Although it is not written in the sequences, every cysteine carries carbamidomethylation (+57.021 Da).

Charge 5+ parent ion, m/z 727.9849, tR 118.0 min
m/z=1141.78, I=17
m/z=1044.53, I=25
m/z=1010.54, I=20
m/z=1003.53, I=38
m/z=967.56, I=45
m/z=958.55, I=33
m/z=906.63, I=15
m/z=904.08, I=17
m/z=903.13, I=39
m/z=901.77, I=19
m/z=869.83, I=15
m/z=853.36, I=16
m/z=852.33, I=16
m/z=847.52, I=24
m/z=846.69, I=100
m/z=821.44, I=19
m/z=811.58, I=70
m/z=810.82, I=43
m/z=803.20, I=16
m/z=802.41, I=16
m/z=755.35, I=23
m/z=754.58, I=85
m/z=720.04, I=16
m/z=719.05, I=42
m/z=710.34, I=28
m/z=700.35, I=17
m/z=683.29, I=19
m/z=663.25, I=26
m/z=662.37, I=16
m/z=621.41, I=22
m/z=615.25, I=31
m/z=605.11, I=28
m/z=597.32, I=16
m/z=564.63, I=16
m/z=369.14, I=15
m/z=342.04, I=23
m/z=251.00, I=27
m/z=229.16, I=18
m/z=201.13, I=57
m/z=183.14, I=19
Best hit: EVMFTEEDVKFYLAELALALDHLHSLGIIYR
Probability correct: 0.99
Close rivals: nothing close
Formula: C169H259N39O48S | Calculated mass: 3634.8745 Da | Precursor error: +3.7 ppm | Measured neutral mass: 3634.888 Da | Order taken from the database: E1-V2, M3-T5, E6-L13, A17-L18, D21-L23, S25-L26, G27-R31
Ions assigned: {"y5": 621.41, "y7": 821.44, "y8": 958.55, "y11++": 662.37, "y12++": 719.05, "y13++": 754.58, "y15++": 846.69, "y16++": 903.13, "y17++": 967.56, "y18++": 1003.53, "y26+++": 1010.54, "b2": 229.16, "b14++": 852.33, "b3-H2O": 342.04, "a2": 201.13, "y15+++ or y4": 564.63, "b10++ or y10++": 605.11}

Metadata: Sample from Homo sapiens. Protease: trypsin. The fragmentation method was HCD, and the measurements were made on Orbitrap Fusion Lumos. Expect fragment mass errors of up to 0.5 m/z.